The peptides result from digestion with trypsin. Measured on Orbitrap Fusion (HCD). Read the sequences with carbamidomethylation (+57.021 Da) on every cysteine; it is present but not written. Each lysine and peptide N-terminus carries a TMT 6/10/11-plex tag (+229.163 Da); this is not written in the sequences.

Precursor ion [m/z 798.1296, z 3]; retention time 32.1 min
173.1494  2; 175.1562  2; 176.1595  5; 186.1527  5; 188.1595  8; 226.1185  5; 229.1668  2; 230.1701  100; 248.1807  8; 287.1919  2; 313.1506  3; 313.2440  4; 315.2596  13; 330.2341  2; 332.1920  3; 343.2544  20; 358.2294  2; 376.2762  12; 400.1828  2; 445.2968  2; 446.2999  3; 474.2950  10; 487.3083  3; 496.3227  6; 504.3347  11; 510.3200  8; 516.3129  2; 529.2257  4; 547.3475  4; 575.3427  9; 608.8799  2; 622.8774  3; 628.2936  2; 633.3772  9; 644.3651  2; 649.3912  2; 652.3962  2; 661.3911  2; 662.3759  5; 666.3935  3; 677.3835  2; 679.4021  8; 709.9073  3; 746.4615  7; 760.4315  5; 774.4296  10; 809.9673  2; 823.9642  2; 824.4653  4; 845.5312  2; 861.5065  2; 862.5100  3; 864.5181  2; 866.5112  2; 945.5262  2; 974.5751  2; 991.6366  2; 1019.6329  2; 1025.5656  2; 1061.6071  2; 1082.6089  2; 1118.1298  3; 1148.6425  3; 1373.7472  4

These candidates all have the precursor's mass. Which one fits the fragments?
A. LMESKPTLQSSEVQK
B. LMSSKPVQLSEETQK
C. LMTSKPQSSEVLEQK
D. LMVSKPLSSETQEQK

Answer: C
Ion types: b and y; matched: 5 for A, 5 for B, 21 for C and 6 for D.

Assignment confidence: 99%
Peak annotations: 226.1185 PQ internal, 230.1701 tag ion, 313.1506 PQS internal, 315.2596 a1, 343.2544 b1, 376.2762 y1, 400.1828 PQSS internal, 445.2968 SK internal, 446.2999 a2, 474.2950 b2, 487.3083 y2-NH3, 504.3347 y2, 510.3200 b5++, 529.2257 PQSSE internal, 547.3475 a3, 575.3427 b3, 622.8774 b7++, 628.2936 PQSSEV internal, 633.3772 y3, 644.3651 b4-H2O, 662.3759 b4, 666.3935 b8++, 677.3835 MTSK internal, 709.9073 b9++, 746.4615 y4, 774.4296 b10++, 823.9642 b11++, 824.4653 b11++ M+1, 845.5312 y5, 974.5751 y6, 991.6366 a5, 1019.6329 b5, 1025.5656 y14++, 1061.6071 y7, 1148.6425 y8, 1373.7472 y10